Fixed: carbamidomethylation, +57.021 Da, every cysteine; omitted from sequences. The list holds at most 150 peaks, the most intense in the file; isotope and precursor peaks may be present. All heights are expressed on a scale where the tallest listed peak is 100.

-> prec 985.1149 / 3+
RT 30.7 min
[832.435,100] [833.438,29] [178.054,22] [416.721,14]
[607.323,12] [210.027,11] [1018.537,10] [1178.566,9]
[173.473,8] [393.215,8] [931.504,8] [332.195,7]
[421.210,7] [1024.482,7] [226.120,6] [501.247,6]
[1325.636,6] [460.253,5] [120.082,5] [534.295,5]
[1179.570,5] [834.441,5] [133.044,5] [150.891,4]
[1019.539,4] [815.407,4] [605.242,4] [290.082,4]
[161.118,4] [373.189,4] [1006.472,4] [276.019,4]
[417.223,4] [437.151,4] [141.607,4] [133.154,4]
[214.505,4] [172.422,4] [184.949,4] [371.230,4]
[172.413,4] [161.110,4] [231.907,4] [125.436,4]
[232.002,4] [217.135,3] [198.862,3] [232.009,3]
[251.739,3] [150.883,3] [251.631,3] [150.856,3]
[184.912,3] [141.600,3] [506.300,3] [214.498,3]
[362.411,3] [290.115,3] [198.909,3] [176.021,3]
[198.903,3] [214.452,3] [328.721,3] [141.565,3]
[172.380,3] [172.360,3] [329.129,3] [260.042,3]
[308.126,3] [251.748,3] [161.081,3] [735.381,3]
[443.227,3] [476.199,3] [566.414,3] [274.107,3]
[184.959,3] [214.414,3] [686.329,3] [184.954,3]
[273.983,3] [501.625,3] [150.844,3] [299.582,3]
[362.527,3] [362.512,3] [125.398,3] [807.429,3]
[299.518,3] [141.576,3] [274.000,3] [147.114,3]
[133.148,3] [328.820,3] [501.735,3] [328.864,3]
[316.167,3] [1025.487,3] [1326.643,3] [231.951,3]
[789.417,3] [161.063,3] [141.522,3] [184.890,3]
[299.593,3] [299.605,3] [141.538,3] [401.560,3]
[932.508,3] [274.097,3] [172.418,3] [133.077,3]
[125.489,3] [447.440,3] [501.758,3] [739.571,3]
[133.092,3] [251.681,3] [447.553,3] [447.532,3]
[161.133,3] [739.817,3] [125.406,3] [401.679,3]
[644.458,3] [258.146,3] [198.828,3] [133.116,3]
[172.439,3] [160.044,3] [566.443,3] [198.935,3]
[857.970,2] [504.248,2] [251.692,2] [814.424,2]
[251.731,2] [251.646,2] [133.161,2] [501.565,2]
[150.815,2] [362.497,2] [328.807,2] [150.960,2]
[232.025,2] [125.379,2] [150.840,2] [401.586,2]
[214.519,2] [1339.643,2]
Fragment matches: immonium F (120.08); immonium C(cam) (133.04); y1 (147.11); internal PQ (226.12); y2-17 (258.15); internal CE (290.08); b3-18 (290.12); b3 (308.13); internal PFA (316.17); y3 (332.20); internal SGII (371.23); internal PQF (373.19); a4 (393.22); y7^2 (416.72); y7^2 M+1 (417.22); b4 (421.21); internal CEF (437.15); y4-17 (443.23); y4 (460.25); internal CPFA (476.20); internal PQFQ (501.25); a5 (506.30); b5 (534.30); internal PFACE (605.24); y5 (607.32); internal PQFQGQ (686.33); y6 (735.38); b8-18 (789.42); b8 (807.43); y7-17 (815.41); y7 (832.44); y7 M+1 (833.44); y7 M+2 (834.44); y8 (931.50); y8 M+1 (932.51); b10-18 (1006.47); y9 (1018.54); y9 M+1 (1019.54); b10 (1024.48); b10 M+1 (1025.49); y10 (1178.57); y10 M+1 (1179.57); y11 (1325.64); y11 M+1 (1326.64); b13 (1339.64)
Putative peptide: YSGIITTAGCPFACEFCSVPQFQGQK (99%)
Modifications: only the fixed ones
Chemical formula: C130H193N33O40S3
Error: -0.5 ppm
Bonds covered: 16 of 25
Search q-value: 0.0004
Precursor neutral mass: 2952.323 Da

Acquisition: Derived from Candidatus Kuenenia stuttgartensis. Sample conditions: run type: fraction series; strain: CSTR1; material: cell extract; extract: size exclusion fraction F18 (0.5 mL); fraction: F18. Digested with trypsin. The fragmentation method was HCD, and the measurements were made on Orbitrap Fusion.